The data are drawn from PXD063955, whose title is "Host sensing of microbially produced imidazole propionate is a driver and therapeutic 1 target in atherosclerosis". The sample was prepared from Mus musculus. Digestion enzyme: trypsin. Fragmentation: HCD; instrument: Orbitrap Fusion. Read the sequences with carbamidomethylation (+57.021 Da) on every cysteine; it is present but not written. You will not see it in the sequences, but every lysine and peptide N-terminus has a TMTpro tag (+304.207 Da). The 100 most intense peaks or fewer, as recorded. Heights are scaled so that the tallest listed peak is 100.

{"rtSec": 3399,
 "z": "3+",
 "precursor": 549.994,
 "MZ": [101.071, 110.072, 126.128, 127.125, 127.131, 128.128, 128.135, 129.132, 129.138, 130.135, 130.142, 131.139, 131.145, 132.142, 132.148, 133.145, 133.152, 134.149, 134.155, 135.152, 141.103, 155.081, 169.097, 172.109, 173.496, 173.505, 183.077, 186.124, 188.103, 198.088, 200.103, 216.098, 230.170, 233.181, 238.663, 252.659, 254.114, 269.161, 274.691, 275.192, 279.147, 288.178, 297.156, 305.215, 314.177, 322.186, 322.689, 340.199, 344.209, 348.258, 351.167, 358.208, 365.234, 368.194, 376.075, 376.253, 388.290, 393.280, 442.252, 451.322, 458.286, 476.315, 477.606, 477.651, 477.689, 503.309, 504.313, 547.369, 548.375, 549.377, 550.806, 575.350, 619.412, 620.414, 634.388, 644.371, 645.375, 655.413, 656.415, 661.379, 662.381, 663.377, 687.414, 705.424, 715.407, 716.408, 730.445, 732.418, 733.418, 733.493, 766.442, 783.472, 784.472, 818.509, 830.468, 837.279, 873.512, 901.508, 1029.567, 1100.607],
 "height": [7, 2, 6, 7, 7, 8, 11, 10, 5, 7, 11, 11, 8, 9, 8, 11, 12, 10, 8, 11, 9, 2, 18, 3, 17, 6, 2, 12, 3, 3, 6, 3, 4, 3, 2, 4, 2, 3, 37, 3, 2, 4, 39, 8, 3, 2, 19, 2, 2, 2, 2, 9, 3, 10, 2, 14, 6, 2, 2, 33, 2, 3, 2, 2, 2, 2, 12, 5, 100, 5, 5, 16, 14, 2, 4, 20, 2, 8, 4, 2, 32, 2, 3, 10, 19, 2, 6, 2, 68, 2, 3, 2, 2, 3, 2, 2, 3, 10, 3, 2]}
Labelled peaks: 548.375 (y2), 733.418 (b5), 297.156 (PAQ internal), 274.691 (y2^2), 451.322 (y1), 662.381 (b4), 644.371 (b4-18), 715.407 (b5-18), 169.097 (AP internal), 575.350 (b3), 619.412 (y3), 376.253 (b1), 504.313 (b2), 133.152 (tag reporter), 133.145 (tag reporter), 135.152 (tag reporter), 128.135 (tag reporter), 131.139 (tag reporter), 130.142 (tag reporter), 705.424 (a5), 129.132 (tag reporter), 368.194 (APAQ internal), 901.508 (b7), 134.149 (tag reporter), 132.142 (tag reporter), 141.103 (AP-28 internal), 134.155 (tag reporter), 305.215 (cleaved tag), 131.145 (tag reporter), 128.128 (tag reporter), 132.148 (tag reporter), 101.071 (imm Q), 130.135 (tag reporter), 127.131 (tag reporter), 127.125 (tag reporter), 730.445 (y4-17), 200.103 (QA internal), 126.128 (tag reporter), 549.377 (y2 isotope), 129.138 (tag reporter), 634.388 (a4), 818.509 (y5), 1029.567 (b8), 172.109 (QA-28 internal), 873.512 (a7), 275.192 (y2^2 isotope), 476.315 (a2), 716.408 (b5-18 isotope), 645.375 (b4-18 isotope), 830.468 (b6), 620.414 (y3 isotope), 1100.607 (b9), 348.258 (a1), 458.286 (y6^2)
Sequence: AQASAPAQAPK
Probability: 99%
Other contenders: none
Theoretical neutral mass: 1646.9601 Da
Backbone bonds with an ion: 10 of 10
Taxon: Mus musculus